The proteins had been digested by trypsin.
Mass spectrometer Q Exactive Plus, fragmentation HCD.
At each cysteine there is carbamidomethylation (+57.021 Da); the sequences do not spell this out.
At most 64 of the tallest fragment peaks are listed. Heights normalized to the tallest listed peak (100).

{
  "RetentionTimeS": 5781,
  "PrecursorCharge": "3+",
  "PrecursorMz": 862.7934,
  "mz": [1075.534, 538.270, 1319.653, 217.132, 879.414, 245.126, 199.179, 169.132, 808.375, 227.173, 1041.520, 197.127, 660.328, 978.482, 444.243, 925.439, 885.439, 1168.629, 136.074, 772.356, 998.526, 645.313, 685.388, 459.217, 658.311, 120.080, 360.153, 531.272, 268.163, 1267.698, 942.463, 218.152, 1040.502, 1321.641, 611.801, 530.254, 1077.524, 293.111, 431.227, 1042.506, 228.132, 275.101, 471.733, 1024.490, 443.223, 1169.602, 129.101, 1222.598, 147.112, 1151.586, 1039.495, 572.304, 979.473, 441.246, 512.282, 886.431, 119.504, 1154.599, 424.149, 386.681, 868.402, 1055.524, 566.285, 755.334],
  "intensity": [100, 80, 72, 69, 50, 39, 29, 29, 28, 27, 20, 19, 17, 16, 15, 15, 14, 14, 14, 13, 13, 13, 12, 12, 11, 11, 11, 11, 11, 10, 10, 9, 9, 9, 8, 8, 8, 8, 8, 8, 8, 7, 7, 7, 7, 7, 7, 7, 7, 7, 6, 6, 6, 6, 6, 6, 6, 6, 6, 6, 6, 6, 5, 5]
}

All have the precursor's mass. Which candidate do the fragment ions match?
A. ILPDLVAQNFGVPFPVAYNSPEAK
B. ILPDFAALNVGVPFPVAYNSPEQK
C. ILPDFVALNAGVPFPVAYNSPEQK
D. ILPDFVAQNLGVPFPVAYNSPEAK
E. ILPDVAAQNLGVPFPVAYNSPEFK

It is D, ILPDFVAQNLGVPFPVAYNSPEAK.

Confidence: 99%
Annotated peaks:
* 120.080 = immonium F
* 129.101 = y1-H2O
* 136.074 = immonium Y
* 147.112 = y1
* 169.132 = internal VP-CO
* 197.127 = internal VP
* 199.179 = a2
* 217.132 = internal PF-CO
* 218.152 = y2
* 227.173 = b2
* 228.132 = internal NL
* 245.126 = internal PF
* 268.163 = internal PVA
* 360.153 = internal PDF
* 431.227 = internal PVAY
* 441.246 = internal VPFP
* 444.243 = y4
* 459.217 = internal PDFV
* 512.282 = internal PFPVA
* 530.254 = internal PDFVA
* 531.272 = y5
* 538.270 = y10++
* 611.801 = y11++
* 645.313 = y6
* 658.311 = internal PDFVAQ
* 660.328 = y12++
* 685.388 = b6
* 808.375 = y7
* 879.414 = y8
* 978.482 = y9
* 998.526 = b9
* 1075.534 = y10
* 1151.586 = b11-NH3
* 1168.629 = b11
* 1222.598 = y11
* 1267.698 = b12
* 1319.653 = y12